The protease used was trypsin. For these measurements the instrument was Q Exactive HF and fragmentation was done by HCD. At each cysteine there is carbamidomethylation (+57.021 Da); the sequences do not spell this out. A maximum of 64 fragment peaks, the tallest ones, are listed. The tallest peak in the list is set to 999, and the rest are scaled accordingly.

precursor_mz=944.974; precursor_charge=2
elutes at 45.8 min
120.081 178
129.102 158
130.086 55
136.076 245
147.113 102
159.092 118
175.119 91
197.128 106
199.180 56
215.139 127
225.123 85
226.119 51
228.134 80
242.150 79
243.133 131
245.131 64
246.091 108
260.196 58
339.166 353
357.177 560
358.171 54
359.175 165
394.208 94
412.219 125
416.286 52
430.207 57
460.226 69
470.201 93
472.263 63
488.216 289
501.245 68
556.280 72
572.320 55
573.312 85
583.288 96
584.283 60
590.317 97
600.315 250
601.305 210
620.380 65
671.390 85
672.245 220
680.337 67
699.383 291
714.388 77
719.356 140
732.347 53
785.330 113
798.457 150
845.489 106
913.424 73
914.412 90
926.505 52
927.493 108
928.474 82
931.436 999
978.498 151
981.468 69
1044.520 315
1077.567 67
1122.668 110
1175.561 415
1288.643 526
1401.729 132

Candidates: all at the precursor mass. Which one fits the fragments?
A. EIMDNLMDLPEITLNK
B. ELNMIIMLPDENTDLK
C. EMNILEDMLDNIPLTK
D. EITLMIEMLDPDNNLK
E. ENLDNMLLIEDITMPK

ELNMIIMLPDENTDLK (B).

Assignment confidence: 0.99
Peak labels: 129.102 (y1-18); 130.086 (y1-17); 147.113 (y1); 215.139 (a2); 225.123 (b2-18); 228.134 (int(LN)); 243.133 (b2); 245.131 (int(MI)); 246.091 (int(NM)); 260.196 (y2); 339.166 (b3-18); 357.177 (b3); 359.175 (int(LNM)); 488.216 (b4); 583.288 (b5-18); 590.317 (y5); 601.305 (b5); 672.245 (int(PDENTD)); 714.388 (b6); 719.356 (y6); 913.424 (y8-18); 914.412 (y8-17); 931.436 (y8); 1044.520 (y9); 1175.561 (y10); 1288.643 (y11); 1401.729 (y12)